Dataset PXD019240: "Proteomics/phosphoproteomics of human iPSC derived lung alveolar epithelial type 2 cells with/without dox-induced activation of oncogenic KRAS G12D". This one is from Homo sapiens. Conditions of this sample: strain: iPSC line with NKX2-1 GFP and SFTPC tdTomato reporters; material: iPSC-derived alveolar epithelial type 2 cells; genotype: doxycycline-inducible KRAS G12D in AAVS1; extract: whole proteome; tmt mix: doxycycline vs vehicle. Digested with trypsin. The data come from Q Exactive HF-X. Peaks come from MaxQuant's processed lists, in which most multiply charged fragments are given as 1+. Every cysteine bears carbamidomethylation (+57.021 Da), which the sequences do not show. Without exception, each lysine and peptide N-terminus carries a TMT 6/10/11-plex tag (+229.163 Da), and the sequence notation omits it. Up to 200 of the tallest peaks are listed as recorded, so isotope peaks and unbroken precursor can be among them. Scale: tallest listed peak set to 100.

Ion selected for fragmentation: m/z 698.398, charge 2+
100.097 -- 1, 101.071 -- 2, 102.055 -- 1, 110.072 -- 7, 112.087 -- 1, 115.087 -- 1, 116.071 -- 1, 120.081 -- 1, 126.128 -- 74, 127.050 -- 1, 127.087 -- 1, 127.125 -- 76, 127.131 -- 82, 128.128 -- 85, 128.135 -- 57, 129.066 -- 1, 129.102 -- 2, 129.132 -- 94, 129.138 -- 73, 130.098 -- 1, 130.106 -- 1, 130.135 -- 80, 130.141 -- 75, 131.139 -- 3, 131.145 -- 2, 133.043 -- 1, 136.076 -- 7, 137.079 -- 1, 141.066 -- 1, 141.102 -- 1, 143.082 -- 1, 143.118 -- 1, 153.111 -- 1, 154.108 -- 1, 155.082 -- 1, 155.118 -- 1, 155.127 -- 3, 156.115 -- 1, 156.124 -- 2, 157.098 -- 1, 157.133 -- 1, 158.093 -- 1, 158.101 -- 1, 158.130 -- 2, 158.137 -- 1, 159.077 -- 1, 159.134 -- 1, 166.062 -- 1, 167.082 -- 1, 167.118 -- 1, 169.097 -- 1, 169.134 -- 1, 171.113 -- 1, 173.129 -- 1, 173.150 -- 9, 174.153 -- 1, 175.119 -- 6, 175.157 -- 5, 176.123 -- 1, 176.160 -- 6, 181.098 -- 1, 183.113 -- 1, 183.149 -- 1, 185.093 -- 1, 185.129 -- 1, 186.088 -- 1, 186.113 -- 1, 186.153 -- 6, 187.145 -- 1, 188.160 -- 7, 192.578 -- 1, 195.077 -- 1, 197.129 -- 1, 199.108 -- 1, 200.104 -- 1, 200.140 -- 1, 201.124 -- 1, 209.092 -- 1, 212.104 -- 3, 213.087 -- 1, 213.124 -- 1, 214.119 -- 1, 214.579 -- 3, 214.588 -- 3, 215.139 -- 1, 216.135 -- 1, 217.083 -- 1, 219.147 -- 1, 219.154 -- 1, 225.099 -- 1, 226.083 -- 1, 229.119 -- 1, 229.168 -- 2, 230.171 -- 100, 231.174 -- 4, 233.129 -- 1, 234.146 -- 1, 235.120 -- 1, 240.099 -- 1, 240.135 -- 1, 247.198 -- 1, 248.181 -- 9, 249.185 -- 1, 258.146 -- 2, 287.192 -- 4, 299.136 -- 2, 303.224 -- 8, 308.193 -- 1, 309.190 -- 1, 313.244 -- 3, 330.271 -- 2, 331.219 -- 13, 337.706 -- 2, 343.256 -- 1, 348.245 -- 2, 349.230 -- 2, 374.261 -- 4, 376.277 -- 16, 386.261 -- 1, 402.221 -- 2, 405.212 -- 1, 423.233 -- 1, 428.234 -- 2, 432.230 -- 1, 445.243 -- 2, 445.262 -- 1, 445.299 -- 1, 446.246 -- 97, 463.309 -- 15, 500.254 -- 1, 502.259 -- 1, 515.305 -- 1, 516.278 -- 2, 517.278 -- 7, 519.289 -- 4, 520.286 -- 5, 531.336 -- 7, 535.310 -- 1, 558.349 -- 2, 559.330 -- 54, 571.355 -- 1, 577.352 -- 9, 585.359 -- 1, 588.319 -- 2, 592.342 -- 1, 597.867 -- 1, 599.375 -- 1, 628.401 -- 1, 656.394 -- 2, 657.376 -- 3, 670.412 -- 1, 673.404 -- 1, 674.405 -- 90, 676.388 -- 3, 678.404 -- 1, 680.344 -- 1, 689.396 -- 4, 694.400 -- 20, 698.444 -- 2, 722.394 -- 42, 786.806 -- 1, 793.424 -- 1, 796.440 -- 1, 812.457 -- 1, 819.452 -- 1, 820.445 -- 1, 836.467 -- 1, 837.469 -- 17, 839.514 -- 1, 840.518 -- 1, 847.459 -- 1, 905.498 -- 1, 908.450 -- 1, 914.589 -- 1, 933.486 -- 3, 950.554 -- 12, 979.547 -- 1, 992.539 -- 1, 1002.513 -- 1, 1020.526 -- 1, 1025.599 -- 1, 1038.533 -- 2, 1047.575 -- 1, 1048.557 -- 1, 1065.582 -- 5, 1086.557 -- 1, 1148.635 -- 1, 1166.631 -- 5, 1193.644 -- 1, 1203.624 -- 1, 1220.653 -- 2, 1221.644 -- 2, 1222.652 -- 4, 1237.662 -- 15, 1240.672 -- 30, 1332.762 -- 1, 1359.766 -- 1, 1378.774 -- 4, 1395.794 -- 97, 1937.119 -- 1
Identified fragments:
ion	m/z
y1	376.277
y2	463.309
y3	577.352
y4	674.405
y4^2+	337.706
y5	837.469
y6	950.554
y7	1065.582
b1	331.219
b2	446.246
b3	559.330
b4	722.394
b5	819.452
b6	933.486
b7	1020.526
y2-H2O	445.299
y4-H2O	656.394
y4-NH3	657.376
y5-NH3	820.445
y7-H2O	1047.575
y7-NH3	1048.557
b2-H2O	428.234
b7-H2O	1002.513
a1	303.224
a3	531.336
a4	694.400
a6	905.498
p-H2O^2+	689.396
p	1395.794
DL-CO internal	201.124
PN internal	212.104
DL internal	229.119
PNS internal	299.136
Imm-Y	136.076
cleaved tag	230.171
reporter ion	126.128
reporter ion	127.125
reporter ion	127.131
reporter ion	128.128
reporter ion	128.135
reporter ion	129.132
reporter ion	129.138
reporter ion	130.135
reporter ion	130.141
reporter ion	131.139
reporter ion	131.145
Imm-Y isotope	137.079
cleaved tag isotope	231.174
Sequence: TDLYPNSK
Probability correct: 99%
Modifications: only the fixed ones
Intensity explained: 84%
Bonds covered: 7 of 7
From protein: Nucleolus and neural progenitor protein (NEPRO, Q6NW34)
Location: 497-504
Neutral mass: 1394.781 Da